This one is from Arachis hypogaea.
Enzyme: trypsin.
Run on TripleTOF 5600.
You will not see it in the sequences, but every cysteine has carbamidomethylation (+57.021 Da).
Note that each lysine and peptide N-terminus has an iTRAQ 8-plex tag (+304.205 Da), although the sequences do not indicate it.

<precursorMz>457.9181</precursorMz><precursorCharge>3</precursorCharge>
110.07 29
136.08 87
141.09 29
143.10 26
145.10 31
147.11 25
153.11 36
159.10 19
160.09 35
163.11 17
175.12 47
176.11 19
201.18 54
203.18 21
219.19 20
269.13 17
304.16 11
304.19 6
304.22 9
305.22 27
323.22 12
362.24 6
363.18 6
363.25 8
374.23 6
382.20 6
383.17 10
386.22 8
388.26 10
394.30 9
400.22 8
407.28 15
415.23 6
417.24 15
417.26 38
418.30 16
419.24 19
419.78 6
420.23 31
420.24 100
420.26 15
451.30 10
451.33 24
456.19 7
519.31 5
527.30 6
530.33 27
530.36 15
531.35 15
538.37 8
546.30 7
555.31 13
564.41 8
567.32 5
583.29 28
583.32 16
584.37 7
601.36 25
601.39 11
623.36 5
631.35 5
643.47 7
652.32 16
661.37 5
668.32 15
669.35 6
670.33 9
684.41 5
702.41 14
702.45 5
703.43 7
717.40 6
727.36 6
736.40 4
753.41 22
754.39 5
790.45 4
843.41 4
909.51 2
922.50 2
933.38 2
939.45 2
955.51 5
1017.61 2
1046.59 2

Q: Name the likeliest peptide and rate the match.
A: DYSTAILER
Posterior probability: 99%

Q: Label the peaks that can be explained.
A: b1 420.24, imm. Y 136.08, y4 530.33, y5 601.36, b3-H2O 652.32, y3 417.24, y6 702.41, a2 555.31, y2 304.16, b3 670.33, y3-NH3 400.22, y7-H2O 2+ 386.22, b6 955.51, y6-H2O 684.41

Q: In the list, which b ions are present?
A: b1, b3 and b6.

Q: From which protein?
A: Cell division cycle protein 48 (Ahy_A03g013945, A0A445DWR8), residues 17 to 25 (shared; other genes: 2).

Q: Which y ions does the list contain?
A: y2, y3, y4, y5 and y6.